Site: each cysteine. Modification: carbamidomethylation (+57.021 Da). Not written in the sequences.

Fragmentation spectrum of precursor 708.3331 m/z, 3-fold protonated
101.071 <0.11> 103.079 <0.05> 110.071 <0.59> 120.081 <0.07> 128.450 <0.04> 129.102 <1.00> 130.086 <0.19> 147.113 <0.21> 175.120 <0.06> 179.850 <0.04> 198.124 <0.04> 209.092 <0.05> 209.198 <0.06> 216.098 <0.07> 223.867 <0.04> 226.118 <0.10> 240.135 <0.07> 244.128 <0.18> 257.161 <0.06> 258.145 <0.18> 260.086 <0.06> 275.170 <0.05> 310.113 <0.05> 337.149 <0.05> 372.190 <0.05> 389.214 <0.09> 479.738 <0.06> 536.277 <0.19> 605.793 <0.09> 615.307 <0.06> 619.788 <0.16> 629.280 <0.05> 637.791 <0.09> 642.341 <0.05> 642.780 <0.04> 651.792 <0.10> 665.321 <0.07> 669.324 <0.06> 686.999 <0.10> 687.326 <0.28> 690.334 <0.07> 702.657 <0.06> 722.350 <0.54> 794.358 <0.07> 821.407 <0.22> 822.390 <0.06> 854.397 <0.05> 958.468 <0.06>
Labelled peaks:
mz,ion
147.11,y1
275.17,y2
389.21,y3
536.28,y4
665.32,y5
722.35,y6
821.41,y7
958.47,y8
479.74,y8²⁺
244.13,b2
615.31,b6
651.79,b12²⁺
794.36,b15²⁺
129.10,y1-H2O
130.09,y1-NH3
257.16,y2-H2O
258.15,y2-NH3
372.19,y3-NH3
226.12,b2-H2O
642.78,b12-H2O²⁺
687.00,parent-CH4SO³⁺
702.66,parent-NH3³⁺
216.10,int. NT
260.09,int. DGS
101.07,imm Q
110.07,imm H
120.08,imm F
Likeliest peptide: KDGSINTSQSM(+15.99)HVGEFNQK
Estimated probability: 0.99
Next best: none
Modified residues: oxidation on M11 | Elemental formula: C87H139N27O33S | Mass error: +1.2 ppm | Matched intensity: 75% | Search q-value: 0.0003 | Source protein: Solute carrier family 12 member 1 (SLC12A1, Q13621) | Species: Homo sapiens | Precursor neutral mass: 2121.977 Da | Order not shown by the fragments: K1-D2, G3-N6, T7-M11

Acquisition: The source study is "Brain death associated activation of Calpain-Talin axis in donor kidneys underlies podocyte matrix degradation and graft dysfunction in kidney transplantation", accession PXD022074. Organism(s): Homo sapiens. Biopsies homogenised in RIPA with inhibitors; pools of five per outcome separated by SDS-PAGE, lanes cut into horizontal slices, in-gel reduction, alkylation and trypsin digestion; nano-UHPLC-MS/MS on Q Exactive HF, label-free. Sample conditions: run type: fraction series; material: kidney cortex biopsy, pooled; fraction: gel slice 06. The protease here was trypsin. Run on Q Exactive HF.